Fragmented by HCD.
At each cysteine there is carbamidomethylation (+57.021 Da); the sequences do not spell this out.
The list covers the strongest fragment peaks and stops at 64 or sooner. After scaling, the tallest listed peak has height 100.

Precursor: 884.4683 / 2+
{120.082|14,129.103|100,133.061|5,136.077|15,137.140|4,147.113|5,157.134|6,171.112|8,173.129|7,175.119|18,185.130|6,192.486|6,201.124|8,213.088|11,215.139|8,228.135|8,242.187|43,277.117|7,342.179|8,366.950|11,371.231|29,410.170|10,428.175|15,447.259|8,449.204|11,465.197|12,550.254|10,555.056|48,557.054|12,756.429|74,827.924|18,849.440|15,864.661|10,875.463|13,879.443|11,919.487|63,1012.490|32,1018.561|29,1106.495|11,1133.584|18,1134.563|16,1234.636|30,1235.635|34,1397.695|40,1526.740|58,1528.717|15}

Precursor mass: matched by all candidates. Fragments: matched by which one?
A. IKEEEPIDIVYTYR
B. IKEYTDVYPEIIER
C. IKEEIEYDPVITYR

Answer: B

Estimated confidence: firm
Assigned peaks: 175.12 -> y1 | 756.43 -> y6 | 919.49 -> y7 | 1018.56 -> y8 | 1133.58 -> y9 | 1234.64 -> y10 | 1397.70 -> y11 | 1526.74 -> y12 | 827.92 -> y13++ | 242.19 -> b2 | 371.23 -> b3 | 849.44 -> b7 | 1012.49 -> b8 | 875.46 -> parent-H2O++ | 136.08 -> imm Y | 1235.64 -> y10 isotope